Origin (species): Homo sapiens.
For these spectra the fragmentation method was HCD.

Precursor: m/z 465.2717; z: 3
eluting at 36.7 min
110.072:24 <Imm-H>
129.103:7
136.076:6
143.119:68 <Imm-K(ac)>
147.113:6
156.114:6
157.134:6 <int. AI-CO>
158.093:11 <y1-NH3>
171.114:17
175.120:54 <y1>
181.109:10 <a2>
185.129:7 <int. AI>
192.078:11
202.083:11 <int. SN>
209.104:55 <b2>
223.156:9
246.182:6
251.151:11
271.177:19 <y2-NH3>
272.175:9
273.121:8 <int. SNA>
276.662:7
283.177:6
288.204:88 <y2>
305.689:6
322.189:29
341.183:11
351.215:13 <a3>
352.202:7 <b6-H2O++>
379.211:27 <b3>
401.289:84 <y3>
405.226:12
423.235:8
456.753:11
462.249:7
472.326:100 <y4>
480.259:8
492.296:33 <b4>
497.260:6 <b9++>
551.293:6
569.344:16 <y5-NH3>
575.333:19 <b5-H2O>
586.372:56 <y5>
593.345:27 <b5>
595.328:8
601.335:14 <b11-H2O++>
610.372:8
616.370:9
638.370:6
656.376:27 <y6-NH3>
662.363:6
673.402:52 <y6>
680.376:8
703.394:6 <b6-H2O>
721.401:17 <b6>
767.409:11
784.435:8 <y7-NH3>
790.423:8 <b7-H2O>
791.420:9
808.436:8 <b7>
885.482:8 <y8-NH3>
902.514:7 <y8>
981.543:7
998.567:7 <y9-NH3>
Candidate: AHK(ac)ITQSNAILR (weak) / (ac)-AHKITQSNAILR (weak)
The peaks do not settle the modification site.
Taxon: Homo sapiens